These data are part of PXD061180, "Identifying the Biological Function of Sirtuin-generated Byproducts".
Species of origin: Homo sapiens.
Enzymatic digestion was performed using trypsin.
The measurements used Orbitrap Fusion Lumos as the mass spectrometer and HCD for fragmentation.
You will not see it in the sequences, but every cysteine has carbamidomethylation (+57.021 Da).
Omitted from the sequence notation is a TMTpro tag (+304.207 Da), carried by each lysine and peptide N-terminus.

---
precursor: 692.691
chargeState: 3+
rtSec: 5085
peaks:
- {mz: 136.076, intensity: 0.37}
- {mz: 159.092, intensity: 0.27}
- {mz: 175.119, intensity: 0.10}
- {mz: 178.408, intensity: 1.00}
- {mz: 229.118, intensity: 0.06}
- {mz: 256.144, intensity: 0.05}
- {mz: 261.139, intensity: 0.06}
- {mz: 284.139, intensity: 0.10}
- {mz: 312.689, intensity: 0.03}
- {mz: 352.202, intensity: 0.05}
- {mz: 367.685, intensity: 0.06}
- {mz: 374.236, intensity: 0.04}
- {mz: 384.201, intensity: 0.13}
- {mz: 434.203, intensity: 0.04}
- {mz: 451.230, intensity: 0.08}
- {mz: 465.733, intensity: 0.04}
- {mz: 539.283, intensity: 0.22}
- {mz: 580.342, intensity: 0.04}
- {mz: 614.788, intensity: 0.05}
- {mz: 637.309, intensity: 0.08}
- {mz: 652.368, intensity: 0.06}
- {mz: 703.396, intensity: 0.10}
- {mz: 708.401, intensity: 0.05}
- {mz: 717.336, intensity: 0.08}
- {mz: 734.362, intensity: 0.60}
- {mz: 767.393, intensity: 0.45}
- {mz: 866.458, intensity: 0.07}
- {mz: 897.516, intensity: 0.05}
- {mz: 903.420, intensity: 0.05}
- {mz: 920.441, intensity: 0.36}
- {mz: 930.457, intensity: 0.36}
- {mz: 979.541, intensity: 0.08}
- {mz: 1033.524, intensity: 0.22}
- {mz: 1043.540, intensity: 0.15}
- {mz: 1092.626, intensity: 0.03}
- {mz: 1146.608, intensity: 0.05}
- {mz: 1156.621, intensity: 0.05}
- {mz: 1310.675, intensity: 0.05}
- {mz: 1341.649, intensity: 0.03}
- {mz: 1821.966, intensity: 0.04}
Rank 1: SM(+15.99)IDYLIWPWFER (prob. 50%); SM(+15.99)IDYLLWPWFER (prob. 50%)
These differ only by I and L, which have the same mass.
Neutral mass: 2075.051 Da
Assignments for the first candidate: Y immonium 136.076 | W immonium 159.092 | y1 175.119 | int ID 229.118 | int WP-CO 256.144 | int WP 284.139 | y5++ 367.685 | y3-NH3 434.203 | y3 451.230 | b2 539.283 | y4 637.309 | b3 652.368 | b4-CH4SO 703.396 | y5-NH3 717.336 | y5 734.362 | b4 767.393 | b5-CH4SO 866.458 | y6-NH3 903.420 | y6 920.441 | b5 930.457 | b6-CH4SO 979.541 | y7 1033.524 | b6 1043.540 | b7-CH4SO 1092.626 | y8 1146.608 | b7 1156.621